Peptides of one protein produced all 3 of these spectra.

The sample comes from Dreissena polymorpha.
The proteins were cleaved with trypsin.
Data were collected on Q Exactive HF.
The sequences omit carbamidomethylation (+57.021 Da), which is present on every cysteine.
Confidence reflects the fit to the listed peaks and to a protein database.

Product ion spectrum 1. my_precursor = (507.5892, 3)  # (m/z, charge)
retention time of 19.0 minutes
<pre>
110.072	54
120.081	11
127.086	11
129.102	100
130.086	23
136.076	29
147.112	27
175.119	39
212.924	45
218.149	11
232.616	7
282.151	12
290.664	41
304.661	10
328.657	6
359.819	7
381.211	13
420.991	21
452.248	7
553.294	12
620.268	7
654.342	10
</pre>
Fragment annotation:
| m/z | ion |
|---|---|
| 147.112 | y1 |
| 218.149 | y2 |
| 381.211 | y3 |
| 452.248 | y4 |
| 553.294 | y5 |
| 654.342 | y6 |
| 304.661 | b5(2+) |
| 129.102 | y1-H2O |
| 130.086 | y1-NH3 |
| 110.072 | imm(H) |
| 136.076 | imm(Y) |
Candidate: HKENVQMTTAYAK
Confidence: 99%

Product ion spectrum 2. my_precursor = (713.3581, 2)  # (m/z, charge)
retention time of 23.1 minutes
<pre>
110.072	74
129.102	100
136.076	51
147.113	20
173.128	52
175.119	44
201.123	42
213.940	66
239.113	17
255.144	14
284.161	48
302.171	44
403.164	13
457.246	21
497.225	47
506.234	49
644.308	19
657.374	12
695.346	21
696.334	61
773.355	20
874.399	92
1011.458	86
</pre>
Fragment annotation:
| m/z | ion |
|---|---|
| 175.119 | y1 |
| 644.308 | y6 |
| 773.355 | y7 |
| 874.399 | y8 |
| 1011.458 | y9 |
| 506.234 | y9(2+) |
| 201.123 | b2 |
| 302.171 | b3 |
| 255.144 | y2-NH3 |
| 284.161 | b3-H2O |
| 173.128 | a2 |
| 239.113 | int. HT |
| 110.072 | imm(H) |
Candidate: SLTIHTENNGSPR
Confidence: 99%

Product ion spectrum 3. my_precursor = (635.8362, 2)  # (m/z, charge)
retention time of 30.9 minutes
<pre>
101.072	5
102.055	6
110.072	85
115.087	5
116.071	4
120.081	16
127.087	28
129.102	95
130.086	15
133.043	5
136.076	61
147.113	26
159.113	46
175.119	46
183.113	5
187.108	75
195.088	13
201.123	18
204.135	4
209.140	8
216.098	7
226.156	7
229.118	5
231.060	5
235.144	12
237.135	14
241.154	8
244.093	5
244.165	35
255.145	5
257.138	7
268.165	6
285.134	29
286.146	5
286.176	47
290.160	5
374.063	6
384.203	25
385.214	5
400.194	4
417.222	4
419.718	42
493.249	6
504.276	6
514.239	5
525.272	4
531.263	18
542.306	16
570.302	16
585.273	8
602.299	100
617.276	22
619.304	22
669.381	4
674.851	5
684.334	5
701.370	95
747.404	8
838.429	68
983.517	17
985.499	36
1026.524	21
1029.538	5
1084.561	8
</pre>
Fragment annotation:
| m/z | ion |
|---|---|
| 175.119 | y1 |
| 417.222 | y5 |
| 531.263 | y6 |
| 602.299 | y7 |
| 701.370 | y8 |
| 838.429 | y9 |
| 419.718 | y9(2+) |
| 985.499 | y10 |
| 493.249 | y10(2+) |
| 1084.561 | y11 |
| 187.108 | b2 |
| 286.176 | b3 |
| 570.302 | b5 |
| 400.194 | y5-NH3 |
| 514.239 | y6-NH3 |
| 585.273 | y7-NH3 |
| 268.165 | b3-H2O |
| 159.113 | a2 |
| 542.306 | a5 |
| 209.140 | int. HV-CO |
| 237.135 | int. HV |
| 257.138 | int. FH-CO |
| 285.134 | int. FH |
| 384.203 | int. VFH |
| 110.072 | imm(H) |
| 120.081 | imm(F) |
Candidate: SVVFHVANGGAGR
Confidence: 99%

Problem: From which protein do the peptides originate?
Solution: Superoxide dismutase copper/zinc binding domain-containing protein (DPMN_165304, A0A9D4EWW4).

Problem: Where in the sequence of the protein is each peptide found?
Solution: HKENVQMTTAYAK (420-432), SLTIHTENNGSPR (566-578), SVVFHVANGGAGR (884-896).

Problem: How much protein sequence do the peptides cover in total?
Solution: Of 1017 residues, they cover 39 (4%).